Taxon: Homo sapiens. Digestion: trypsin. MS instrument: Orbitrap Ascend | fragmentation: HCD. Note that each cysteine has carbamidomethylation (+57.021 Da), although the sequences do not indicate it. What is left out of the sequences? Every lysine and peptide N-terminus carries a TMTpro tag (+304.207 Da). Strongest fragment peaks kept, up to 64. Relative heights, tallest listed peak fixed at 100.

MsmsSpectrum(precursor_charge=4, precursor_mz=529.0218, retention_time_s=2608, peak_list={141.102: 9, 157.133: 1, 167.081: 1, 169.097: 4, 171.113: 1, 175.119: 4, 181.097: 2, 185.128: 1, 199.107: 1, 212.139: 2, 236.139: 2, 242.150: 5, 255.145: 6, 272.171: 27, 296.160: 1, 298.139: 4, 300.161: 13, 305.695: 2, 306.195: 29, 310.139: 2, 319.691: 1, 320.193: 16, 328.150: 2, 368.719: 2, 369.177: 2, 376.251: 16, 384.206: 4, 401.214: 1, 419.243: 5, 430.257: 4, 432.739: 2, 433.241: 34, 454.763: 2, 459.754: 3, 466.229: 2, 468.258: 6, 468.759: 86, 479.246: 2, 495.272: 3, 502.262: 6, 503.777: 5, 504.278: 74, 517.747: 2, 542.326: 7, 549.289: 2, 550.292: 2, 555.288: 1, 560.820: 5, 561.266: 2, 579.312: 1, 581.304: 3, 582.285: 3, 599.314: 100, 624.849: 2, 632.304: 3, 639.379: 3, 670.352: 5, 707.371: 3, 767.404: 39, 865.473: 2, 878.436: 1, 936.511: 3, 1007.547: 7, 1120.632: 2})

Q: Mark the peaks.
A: y1 = 175.119, y2 = 272.171, y3 = 401.214, y4 = 502.262, y5 = 599.314, y5(2+) = 300.161, y6 = 670.352, y7 = 767.404, y7(2+) = 384.206, b1 = 376.251, y2-NH3 = 255.145, y5-H2O = 581.304, y5-NH3 = 582.285, y8-NH3 = 878.436, b3-H3PO4 = 542.326, b4-H3PO4 = 639.379, b6-H3PO4 = 865.473, b7-H3PO4 = 936.511, b8-H3PO4 = 1007.547, b9-H3PO4 = 1120.632, int. PA-CO = 141.102, int. AL-CO = 157.133, int. PA = 169.097, int. PT-CO = 171.113, int. PT-H2O = 181.097, int. AL = 185.128, int. PT = 199.107, int. LQ = 242.150, int. PEA = 298.139, int. PTE-H2O = 310.139, int. PTE = 328.150, int. PEAA = 369.177, int. PPEAA = 466.229, int. PPEAAL = 579.312

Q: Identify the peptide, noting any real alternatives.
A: APS[Phospho]PPEAALQPAPTEPR, probability 99%

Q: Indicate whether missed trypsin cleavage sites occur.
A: No missed sites.

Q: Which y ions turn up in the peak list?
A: y1, y2, y3, y4, y5, y6 and y7.